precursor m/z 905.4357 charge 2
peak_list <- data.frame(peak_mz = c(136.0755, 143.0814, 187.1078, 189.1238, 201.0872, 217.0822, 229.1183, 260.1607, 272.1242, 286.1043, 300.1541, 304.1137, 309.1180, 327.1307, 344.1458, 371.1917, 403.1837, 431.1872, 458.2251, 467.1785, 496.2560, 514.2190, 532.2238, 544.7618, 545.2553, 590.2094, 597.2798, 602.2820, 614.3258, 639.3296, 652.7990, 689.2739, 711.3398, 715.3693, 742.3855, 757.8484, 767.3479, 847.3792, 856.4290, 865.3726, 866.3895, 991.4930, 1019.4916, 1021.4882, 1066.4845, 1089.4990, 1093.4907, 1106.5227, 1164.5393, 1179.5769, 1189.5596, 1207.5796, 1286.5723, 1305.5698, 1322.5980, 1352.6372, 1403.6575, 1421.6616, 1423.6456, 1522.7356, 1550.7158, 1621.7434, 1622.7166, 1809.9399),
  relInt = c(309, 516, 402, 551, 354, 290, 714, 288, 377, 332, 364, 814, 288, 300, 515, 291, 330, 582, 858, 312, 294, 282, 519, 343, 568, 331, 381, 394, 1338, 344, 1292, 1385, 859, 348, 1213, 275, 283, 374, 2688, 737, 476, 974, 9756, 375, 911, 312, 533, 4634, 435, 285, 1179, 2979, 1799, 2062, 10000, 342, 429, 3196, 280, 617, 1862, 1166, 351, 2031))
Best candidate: [Acetyl]-SSQIRQNYSTDVEAAV
How sure: near certain, 99%
Elemental formula: C75H120N22O30 | Theoretical neutral mass: 1808.8541 Da | Precursor error: +1.5 ppm | From protein: Ferritin light chain (FTL, P02792) | Organism: Homo sapiens | Measured neutral mass: 1808.857 Da
Fragment assignments: Y immonium (136.0755), AA internal (143.0814), y2 (189.1238), EA internal (201.0872), b2 (217.0822), VE internal (229.1183), y3 (260.1607), EAA internal (272.1242), STD-H2O internal (286.1043), VEA internal (300.1541), STD internal (304.1137), b3-H2O (327.1307), DVE internal (344.1458), y4-H2O (371.1917), STDV internal (403.1837), b4 (458.2251), YSTD internal (467.1785), b9-H2O^2 (544.7618), b9-NH3^2 (545.2553), b5 (614.3258), b11-H2O^2 (652.7990), b12^2 (711.3398), b6 (742.3855), b13-NH3^2 (767.3479), b7 (856.4290), a8 (991.4930), b8 (1019.4916), b9-NH3 (1089.4990), b9 (1106.5227), a10 (1179.5769), b10-H2O (1189.5596), b10 (1207.5796), b11-NH3 (1305.5698), b11 (1322.5980), y12 (1352.6372), b12-H2O (1403.6575), b12 (1421.6616), b13 (1550.7158), b14 (1621.7434)

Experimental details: The specimen is from Homo sapiens. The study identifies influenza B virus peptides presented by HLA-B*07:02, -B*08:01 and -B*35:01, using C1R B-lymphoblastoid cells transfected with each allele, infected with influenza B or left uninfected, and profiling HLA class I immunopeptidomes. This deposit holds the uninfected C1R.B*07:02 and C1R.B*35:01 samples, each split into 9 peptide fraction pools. The analysis was done without digesting the sample with a protease. Data were collected on Q Exactive.